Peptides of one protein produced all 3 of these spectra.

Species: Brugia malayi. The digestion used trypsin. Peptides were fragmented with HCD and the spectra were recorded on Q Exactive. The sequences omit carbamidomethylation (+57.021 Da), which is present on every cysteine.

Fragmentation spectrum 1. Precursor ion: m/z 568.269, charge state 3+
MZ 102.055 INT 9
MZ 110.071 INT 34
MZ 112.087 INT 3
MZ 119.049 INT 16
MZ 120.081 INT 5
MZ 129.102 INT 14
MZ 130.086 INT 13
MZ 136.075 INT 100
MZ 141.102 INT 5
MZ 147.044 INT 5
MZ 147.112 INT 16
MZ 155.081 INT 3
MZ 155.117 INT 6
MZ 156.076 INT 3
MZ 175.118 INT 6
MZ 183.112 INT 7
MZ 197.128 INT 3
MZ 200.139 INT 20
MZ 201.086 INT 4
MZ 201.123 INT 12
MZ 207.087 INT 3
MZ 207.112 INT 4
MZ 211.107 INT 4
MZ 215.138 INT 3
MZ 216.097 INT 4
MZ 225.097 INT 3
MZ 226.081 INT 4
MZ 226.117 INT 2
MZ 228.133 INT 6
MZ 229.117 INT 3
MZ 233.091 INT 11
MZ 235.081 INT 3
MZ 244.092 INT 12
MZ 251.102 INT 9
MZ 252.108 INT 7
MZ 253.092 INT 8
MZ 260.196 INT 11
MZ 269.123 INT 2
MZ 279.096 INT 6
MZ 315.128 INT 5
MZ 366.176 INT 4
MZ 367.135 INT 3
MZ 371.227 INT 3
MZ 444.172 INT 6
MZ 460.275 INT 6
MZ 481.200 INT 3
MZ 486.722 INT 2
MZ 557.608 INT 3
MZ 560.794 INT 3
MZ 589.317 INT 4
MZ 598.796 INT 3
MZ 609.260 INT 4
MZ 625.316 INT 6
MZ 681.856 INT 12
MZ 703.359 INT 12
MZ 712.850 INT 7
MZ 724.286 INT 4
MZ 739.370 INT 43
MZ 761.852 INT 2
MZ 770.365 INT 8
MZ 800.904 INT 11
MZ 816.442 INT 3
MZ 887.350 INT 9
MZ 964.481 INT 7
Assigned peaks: 147.112: y1 +K, 260.196: y2 +I, 460.275: y4 +AE, 589.317: y5 +E, 703.359: y6 +N, 816.442: y7 +I, 598.796: y10^2+ +HNE, 712.850: y12^2+ +LD, 770.365: y13^2+ +D, 279.096: b2 +YD, 887.350: b7, 129.102: y1-H2O, 130.086: y1-NH3, 371.227: y3-H2O, 761.852: y13-NH3^2+, 251.102: a2, 200.139: internal IN-CO, 201.086: internal EA, 201.123: internal DL-CO, 216.097: internal NE-CO, 225.097: internal DH-CO, 226.081: internal NE-H2O, 228.133: internal IN, 229.117: internal DL, 244.092: internal NE, 252.108: internal HN, 253.092: internal DH, 315.128: internal NEA, 366.176: internal LDH, 367.135: internal DHN, 444.172: internal NEAE, 481.200: internal DLDH, 102.055: E immonium, 110.071: H immonium, 136.075: Y immonium
First choice: YDLDHNEINEAEIK (99%)

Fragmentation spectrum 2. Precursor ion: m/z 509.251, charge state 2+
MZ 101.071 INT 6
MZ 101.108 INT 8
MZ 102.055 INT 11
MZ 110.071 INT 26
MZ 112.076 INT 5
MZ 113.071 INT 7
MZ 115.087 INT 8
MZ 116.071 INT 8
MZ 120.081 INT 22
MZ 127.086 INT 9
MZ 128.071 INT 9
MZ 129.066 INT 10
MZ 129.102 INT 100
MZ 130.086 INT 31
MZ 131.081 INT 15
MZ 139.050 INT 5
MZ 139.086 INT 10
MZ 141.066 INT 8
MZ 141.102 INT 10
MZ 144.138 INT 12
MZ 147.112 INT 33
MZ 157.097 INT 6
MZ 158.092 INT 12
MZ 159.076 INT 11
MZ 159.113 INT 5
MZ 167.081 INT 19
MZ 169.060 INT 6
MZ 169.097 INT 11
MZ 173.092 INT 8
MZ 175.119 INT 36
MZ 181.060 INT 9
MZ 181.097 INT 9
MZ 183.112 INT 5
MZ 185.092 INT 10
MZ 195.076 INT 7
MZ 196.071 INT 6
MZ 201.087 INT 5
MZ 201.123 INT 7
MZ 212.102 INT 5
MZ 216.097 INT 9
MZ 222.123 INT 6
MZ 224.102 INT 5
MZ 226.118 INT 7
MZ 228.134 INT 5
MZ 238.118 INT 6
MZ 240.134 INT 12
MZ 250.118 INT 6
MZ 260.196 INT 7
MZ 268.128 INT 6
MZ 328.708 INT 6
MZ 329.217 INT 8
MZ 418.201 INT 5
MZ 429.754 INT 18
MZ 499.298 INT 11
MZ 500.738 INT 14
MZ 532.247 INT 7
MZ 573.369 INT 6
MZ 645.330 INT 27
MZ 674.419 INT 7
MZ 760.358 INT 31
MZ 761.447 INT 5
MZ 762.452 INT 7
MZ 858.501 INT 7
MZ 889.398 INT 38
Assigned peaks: 175.119: y1 +R, 418.201: y3 +NE, 532.247: y4 +N, 645.330: y5 +L, 760.358: y6 +D, 889.398: y7 +E, 158.092: y1-NH3, 240.134: b2-H2O, 101.108: a1, 500.738: precursor-NH3^2+, 102.055: E immonium
First choice: KEDLNNER (99%)

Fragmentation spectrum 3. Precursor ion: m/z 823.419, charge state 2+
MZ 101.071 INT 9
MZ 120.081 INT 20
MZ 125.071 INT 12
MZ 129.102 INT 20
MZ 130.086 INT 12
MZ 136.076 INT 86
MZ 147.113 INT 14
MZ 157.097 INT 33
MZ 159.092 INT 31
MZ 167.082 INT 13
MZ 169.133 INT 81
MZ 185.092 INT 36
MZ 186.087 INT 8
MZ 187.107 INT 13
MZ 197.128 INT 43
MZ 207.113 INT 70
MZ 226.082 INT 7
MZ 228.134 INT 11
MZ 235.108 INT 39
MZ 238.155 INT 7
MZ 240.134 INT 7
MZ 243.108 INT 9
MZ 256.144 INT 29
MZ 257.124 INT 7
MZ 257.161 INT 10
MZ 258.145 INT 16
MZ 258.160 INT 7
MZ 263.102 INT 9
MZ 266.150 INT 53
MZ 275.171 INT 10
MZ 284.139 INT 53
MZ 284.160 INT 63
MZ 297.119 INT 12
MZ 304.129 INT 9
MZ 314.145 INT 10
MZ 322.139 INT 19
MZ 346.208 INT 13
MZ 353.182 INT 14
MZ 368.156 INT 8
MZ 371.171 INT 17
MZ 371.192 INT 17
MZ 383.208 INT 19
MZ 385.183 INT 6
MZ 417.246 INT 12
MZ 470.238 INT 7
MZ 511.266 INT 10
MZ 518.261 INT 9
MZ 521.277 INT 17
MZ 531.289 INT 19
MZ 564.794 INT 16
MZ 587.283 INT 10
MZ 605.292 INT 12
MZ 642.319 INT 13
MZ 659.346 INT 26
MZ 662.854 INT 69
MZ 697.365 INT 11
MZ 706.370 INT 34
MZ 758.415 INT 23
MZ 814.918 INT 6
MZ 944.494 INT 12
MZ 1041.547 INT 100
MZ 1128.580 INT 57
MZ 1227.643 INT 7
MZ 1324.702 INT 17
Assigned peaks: 147.113: y1 +K, 275.171: y2 +Q, 346.208: y3 +A, 417.246: y4 +A, 531.289: y5 +N, 659.346: y6 +Q, 758.415: y7 +V, 944.494: y8 +W, 1041.547: y9 +P, 521.277: y9^2+, 1128.580: y10 +S, 564.794: y10^2+, 1227.643: y11 +V, 1324.702: y12 +P, 662.854: y12^2+, 706.370: y13^2+ +S, 235.108: b2 +AY, 322.139: b3 +S, 518.261: b5 +PV, 605.292: b6 +S, 129.102: y1-H2O, 130.086: y1-NH3, 257.161: y2-H2O, 258.145: y2-NH3, 642.319: y6-NH3, 697.365: y13-H2O^2+, 304.129: b3-H2O, 587.283: b6-H2O, 207.113: a2, 157.097: internal SP-CO, 167.082: internal SP-H2O, 169.133: internal PV-CO, 185.092: internal SP, 186.087: internal NA, 187.107: internal VS, 197.128: internal PV, 228.134: internal VQ, 243.108: internal QN, 256.144: internal PW-CO, 257.124: internal NAA, 266.150: internal SPV-H2O, 284.139: internal PW, 284.160: internal SPV, 314.145: internal QNA, 371.171: internal SPW, 371.192: internal SPVS, 383.208: internal PWV, 385.183: internal QNAA, 470.238: internal VSPW, 511.266: internal PWVQ, 101.071: Q immonium, 136.076: Y immonium, 159.092: W immonium
First choice: AYSPVSPWVQNAAQK (99%)

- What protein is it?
  Bm5950, isoform a (Bm5950, A0A0J9XPZ5).

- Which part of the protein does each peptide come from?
  YDLDHNEINEAEIK (102-115), KEDLNNER (333-340), AYSPVSPWVQNAAQK (756-770).

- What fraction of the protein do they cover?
  Sequence coverage: 37/1018 residues, 4%.